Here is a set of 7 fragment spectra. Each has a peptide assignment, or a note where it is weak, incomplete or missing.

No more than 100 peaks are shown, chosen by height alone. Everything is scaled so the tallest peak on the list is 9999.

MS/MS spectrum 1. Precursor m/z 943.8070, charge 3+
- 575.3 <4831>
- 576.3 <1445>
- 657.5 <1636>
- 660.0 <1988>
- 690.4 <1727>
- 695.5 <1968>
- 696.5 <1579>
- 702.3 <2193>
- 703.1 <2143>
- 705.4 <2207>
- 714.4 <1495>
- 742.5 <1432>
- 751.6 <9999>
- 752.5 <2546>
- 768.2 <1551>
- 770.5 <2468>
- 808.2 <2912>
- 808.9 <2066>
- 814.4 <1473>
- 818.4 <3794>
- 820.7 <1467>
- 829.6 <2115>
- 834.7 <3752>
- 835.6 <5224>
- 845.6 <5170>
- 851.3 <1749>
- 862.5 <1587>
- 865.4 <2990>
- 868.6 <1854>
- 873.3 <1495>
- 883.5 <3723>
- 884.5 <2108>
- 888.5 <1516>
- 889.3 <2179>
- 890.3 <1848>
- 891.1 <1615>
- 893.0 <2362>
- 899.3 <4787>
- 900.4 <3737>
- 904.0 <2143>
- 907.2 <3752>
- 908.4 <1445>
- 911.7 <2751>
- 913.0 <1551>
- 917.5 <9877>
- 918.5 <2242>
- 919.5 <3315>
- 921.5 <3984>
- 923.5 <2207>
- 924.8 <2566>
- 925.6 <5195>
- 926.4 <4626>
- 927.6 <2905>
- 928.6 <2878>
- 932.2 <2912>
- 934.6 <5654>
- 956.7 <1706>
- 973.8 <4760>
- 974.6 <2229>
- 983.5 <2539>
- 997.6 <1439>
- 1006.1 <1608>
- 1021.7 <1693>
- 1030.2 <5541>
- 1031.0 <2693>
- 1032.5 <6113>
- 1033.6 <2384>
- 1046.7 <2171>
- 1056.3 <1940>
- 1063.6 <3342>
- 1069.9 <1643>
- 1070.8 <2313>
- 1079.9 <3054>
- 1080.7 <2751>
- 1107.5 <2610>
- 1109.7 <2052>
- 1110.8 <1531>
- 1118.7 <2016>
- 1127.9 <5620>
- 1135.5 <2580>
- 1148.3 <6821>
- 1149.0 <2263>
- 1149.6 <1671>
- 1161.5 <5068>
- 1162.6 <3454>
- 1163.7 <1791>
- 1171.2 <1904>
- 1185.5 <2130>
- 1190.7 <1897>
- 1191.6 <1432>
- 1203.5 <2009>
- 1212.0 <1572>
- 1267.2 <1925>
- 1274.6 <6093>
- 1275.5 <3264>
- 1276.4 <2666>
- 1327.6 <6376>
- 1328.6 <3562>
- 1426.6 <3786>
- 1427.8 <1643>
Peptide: YNQQHVISLEDVKLEDVQDEGTLR isolated at M+1 [99%]
Ions assigned: y5 (575.3), y6 (690.4), y7 (818.4), y8 (917.5), y9 (1032.5), y10 (1161.5), y11 (1274.6), y13 2+ (751.6), y14 2+ (808.9), y15 2+ (873.3), y17 2+ (973.8), y18 2+ (1030.2), y19 2+ (1079.9), y20 2+ (1148.3), b7 (883.5), b12 (1426.6), b14 2+ (834.7), b15 2+ (899.3), b16 2+ (956.7), b17 2+ (1006.1), b19 2+ (1127.9), b7-H2O (865.4), b11 or b23 2+ (1327.6), y5 13C (576.3), b7 13C (884.5), y8 13C (918.5), y9 13C (1033.6), y10 13C (1162.6), y11 13C (1275.5), b12 13C (1427.8)

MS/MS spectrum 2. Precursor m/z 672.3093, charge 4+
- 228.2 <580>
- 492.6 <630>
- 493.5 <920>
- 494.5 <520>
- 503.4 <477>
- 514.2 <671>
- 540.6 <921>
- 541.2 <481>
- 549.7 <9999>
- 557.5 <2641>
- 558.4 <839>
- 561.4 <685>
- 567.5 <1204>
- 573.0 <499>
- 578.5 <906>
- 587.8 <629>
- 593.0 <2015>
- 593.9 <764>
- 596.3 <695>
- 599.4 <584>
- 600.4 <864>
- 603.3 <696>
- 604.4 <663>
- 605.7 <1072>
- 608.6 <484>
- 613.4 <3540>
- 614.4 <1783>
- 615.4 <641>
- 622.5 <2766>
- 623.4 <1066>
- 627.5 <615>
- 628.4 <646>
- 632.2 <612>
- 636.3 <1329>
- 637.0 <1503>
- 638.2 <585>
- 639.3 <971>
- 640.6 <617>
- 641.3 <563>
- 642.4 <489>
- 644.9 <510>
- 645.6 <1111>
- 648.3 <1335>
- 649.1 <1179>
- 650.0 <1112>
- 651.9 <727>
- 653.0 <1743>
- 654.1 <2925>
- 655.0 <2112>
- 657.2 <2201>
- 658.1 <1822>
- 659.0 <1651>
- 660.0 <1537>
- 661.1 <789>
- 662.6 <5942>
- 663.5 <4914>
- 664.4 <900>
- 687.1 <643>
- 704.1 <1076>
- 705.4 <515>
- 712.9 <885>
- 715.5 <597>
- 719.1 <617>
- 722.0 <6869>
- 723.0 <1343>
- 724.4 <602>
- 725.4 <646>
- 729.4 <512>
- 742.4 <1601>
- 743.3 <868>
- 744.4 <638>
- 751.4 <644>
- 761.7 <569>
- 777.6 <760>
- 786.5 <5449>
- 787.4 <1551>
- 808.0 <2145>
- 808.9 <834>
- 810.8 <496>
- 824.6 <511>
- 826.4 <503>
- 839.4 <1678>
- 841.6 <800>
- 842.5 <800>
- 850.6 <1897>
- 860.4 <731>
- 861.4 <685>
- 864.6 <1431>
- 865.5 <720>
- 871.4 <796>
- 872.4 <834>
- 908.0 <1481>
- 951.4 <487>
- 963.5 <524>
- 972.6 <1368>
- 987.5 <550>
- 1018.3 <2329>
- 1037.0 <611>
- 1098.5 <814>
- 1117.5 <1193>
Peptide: KQQEVEEDQEEEAEEVDGVPGRR isolated at M+1 [40%] or KQ(+0.98)QEVEEDQEEEAEEVDGVPGRR [25%] or KQQ(+0.98)EVEEDQEEEAEEVDGVPGRR [20%]
Ions assigned (top candidate): y6 (641.3), y11 2+ (593.0), y12 2+ (657.2), y13 2+ (722.0), y14 2+ (786.5), y15 2+ (850.6), y16 2+ (908.0), y17 2+ (972.6), y18 2+ (1037.0), b4 (514.2), b5 (613.4), b6 (742.4), b7 (871.4), b10 2+ (622.5), b12 2+ (751.4), b5-NH3 (596.3), b6-NH3 (725.4), b5 13C (614.4), b6 13C (743.3)

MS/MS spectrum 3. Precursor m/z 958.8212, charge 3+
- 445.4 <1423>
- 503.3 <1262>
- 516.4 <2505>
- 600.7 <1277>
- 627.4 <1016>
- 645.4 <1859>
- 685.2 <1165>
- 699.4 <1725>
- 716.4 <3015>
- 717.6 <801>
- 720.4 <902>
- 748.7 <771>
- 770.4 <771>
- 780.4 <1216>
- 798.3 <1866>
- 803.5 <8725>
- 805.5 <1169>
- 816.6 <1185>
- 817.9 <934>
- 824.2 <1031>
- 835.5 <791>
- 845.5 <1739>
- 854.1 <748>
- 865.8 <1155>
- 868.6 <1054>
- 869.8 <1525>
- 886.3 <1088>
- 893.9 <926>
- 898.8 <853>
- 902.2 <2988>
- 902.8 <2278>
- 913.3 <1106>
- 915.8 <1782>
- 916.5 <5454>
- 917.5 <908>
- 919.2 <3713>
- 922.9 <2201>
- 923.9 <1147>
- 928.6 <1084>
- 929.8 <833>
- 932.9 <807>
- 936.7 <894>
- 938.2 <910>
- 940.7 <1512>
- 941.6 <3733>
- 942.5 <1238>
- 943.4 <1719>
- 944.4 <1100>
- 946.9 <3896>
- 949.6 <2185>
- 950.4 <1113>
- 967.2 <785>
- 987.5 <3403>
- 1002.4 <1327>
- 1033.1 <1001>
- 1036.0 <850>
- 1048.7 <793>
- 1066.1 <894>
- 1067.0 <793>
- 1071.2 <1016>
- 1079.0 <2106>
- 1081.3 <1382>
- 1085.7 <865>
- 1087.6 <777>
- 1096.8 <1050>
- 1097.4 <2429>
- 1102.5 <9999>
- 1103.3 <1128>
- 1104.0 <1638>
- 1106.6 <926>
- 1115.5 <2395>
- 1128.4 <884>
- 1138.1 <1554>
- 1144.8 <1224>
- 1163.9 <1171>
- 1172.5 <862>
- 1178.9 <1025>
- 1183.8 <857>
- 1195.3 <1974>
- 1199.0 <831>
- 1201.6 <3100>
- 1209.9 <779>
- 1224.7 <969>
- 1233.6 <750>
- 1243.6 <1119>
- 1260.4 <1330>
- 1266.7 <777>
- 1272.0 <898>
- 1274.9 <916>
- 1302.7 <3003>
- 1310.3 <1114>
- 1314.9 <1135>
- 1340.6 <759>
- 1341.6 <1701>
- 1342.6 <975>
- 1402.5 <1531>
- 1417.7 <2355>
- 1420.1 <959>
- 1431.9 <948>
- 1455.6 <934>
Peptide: none found

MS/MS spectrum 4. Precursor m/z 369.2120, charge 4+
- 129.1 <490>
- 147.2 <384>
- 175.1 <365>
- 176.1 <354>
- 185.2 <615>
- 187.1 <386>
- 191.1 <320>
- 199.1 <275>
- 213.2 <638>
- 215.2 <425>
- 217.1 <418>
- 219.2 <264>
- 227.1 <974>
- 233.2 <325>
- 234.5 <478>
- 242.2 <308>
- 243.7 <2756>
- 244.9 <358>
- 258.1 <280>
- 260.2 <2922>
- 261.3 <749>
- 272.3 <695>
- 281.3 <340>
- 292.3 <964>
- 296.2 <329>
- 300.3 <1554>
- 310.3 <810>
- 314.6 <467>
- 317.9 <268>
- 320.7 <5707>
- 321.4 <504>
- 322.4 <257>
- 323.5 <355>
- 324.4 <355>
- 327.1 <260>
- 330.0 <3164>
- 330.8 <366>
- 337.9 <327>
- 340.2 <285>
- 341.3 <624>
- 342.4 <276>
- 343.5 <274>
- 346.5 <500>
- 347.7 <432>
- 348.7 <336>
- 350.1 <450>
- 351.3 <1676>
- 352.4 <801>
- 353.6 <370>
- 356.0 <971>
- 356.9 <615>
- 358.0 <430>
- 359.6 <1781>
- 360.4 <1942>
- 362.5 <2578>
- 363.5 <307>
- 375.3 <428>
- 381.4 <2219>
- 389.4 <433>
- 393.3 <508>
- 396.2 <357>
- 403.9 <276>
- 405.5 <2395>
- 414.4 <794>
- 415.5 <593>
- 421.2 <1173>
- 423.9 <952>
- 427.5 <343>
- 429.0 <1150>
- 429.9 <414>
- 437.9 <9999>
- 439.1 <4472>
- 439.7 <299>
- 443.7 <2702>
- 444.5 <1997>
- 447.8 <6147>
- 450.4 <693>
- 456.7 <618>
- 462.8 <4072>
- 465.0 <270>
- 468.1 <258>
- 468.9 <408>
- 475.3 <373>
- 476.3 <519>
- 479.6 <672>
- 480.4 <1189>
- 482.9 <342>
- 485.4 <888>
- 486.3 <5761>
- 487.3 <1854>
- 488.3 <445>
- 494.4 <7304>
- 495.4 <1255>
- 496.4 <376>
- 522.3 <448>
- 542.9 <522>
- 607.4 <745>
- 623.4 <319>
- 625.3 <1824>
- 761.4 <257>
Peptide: SAHIQSHLLPELK isolated at M+1 [99%]
Ions assigned: y1 (147.2), y2 (260.2), y4 (486.3), y4 2+ (243.7), y5 2+ (300.3), y12 3+ (462.8), b3 (296.2), b7 (761.4), b7 2+ (381.4), b8 2+ (437.9), b8 3+ (292.3), b9 2+ (494.4), b9 3+ (330.0), b10 3+ (362.5), b11 3+ (405.5), b9-H2O 2+ (485.4), y4 13C (487.3)

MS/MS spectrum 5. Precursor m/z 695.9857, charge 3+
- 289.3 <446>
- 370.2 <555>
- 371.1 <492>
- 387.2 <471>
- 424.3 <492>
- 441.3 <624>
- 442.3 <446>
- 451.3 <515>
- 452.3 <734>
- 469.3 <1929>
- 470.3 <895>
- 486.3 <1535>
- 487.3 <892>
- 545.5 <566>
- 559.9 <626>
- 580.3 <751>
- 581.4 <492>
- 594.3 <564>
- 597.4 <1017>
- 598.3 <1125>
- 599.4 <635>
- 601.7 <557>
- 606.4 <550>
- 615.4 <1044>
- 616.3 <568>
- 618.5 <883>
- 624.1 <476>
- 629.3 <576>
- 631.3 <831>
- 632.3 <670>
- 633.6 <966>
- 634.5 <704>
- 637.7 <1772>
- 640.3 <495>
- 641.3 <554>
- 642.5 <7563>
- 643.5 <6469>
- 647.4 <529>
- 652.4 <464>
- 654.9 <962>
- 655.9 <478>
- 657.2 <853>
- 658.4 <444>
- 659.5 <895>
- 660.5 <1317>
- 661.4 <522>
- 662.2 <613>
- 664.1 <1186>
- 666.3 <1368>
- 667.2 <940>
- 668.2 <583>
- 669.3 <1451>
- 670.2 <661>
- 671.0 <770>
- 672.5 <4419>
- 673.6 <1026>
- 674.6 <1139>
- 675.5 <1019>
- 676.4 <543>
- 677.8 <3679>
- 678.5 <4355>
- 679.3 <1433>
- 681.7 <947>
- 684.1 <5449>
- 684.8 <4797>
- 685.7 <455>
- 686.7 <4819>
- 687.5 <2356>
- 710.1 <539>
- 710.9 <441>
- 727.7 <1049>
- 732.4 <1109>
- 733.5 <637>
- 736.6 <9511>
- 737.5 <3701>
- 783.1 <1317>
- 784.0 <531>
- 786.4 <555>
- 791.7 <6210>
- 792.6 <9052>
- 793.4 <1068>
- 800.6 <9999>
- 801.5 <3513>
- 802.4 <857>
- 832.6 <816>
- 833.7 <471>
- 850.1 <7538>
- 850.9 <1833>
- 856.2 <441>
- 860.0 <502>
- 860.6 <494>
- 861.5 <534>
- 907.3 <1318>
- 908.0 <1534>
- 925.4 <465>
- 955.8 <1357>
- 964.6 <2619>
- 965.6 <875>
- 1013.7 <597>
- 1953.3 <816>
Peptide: ASNNVQSTPNSENHVGN(+0.98)STK [45%] or ASNNVQ(+0.98)STPNSENHVGNSTK [10%] or ASNNVQSTPNSEN(+0.98)HVGNSTK [10%] or ASNNVQSTPN(+0.98)SENHVGNSTK [10%]
Ions assigned (top candidate): y11 2+ (594.3), y12 2+ (642.5), y14 2+ (736.6), y15 2+ (800.6), y16 2+ (850.1), y17 2+ (907.3), y18 2+ (964.6), b4 (387.2), b5 (486.3), b12 2+ (615.4), b4-NH3 (370.2), b5-NH3 (469.3), b6-NH3 (597.4), b13 2+ or y19 3+ (672.5)

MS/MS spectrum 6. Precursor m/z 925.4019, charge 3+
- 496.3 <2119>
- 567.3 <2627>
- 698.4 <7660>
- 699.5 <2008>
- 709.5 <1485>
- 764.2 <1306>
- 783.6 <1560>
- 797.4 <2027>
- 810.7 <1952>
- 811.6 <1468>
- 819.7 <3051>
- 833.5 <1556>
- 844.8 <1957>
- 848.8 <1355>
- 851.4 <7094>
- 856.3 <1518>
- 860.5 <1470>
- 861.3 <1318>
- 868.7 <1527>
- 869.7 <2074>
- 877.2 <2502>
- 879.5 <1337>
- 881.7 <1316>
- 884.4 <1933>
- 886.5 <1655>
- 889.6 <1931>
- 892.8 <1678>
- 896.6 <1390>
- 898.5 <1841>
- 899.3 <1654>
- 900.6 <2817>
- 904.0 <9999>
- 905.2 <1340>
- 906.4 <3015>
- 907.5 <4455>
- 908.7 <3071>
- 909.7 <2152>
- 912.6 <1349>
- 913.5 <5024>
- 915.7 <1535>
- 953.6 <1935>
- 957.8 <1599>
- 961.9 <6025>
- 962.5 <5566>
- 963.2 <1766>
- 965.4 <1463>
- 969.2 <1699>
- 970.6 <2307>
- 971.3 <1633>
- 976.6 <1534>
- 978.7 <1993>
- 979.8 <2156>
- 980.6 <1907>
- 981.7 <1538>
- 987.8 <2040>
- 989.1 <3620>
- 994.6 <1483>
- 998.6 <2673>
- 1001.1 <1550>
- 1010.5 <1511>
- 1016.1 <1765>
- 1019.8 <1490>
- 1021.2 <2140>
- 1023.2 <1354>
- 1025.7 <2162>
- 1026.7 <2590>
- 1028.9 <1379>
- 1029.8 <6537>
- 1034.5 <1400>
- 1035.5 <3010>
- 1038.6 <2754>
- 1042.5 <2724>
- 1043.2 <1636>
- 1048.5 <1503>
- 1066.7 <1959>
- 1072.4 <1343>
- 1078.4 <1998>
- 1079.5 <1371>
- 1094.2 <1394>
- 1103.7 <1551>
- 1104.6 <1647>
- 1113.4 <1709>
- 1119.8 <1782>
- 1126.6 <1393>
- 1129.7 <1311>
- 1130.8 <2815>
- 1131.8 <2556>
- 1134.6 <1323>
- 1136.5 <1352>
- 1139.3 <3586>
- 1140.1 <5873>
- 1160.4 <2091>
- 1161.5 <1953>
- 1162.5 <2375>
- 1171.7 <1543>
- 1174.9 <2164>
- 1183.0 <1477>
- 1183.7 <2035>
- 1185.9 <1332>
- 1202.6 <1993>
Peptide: GGFFSPEEPGMFTDIYNSVMYNDR isolated at M+1 [99%]
Ions assigned: y4 (567.3), y5 (698.4), y6 (797.4), y7 (884.4), y8 (998.6), y13 2+ (819.7), y15 2+ (913.5), y16 2+ (961.9), y17 2+ (1026.7), b5 (496.3), b8 (851.4), b11 (1136.5), b18 2+ (989.1), b19 2+ (1038.6), b19-H2O 2+ (1029.8), y5 13C (699.5)

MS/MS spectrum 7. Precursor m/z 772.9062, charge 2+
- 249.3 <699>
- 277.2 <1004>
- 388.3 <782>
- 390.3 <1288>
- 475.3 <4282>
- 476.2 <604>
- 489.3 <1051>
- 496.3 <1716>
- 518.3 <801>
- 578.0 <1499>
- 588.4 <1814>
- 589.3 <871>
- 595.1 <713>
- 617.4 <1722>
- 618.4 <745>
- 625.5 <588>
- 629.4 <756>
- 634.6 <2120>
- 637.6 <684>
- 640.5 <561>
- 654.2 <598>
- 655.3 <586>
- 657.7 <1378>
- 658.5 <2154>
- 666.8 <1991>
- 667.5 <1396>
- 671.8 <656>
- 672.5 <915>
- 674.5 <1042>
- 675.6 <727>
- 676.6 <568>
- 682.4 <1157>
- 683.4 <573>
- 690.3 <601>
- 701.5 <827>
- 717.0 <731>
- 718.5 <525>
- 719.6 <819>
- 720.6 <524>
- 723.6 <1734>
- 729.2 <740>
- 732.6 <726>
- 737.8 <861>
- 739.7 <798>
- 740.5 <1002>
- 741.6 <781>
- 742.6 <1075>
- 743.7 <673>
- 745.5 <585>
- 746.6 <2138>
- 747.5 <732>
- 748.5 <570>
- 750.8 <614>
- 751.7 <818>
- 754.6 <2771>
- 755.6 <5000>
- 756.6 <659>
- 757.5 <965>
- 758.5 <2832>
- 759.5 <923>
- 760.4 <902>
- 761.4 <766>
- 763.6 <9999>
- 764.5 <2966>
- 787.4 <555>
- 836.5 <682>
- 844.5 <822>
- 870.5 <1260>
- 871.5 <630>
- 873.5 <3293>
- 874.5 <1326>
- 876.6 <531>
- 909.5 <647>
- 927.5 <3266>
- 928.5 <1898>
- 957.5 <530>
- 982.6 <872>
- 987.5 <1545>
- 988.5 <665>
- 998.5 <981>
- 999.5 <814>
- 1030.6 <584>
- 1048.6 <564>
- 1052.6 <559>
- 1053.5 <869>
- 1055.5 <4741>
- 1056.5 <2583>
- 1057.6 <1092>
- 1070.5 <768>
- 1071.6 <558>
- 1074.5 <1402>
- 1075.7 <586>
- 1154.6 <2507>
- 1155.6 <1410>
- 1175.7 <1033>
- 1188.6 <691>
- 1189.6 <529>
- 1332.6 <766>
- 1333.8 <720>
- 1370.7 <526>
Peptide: VLGSNSNN(+0.98)GLLSNVR [99%]
Ions assigned: y3 (388.3), y4 (475.3), y5 (588.4), y6 (701.5), y7 (758.5), y8 (873.5), y9 (987.5), y10 (1074.5), y11 (1188.6), y13 (1332.6), y14 2+ (723.6), b8 (787.4), b9 (844.5), b10 (957.5), b11 (1070.5), b14 (1370.7), y7-H2O (740.5), b11-H2O (1052.6), b11-NH3 (1053.5), precursor-H2O 2+ (763.6), y4 13C (476.2), y5 13C (589.3), y7 13C (759.5), y8 13C (874.5), y9 13C (988.5), b11 13C (1071.6), y10 13C (1075.7), y11 13C (1189.6), y13 13C (1333.8)

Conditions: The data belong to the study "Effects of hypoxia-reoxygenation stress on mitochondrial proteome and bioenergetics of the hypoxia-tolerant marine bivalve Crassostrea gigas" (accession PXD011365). The biological source of the sample is Magallana gigas. Digestion of the proteins employed trypsin. Fragment tolerance: 0.5 m/z.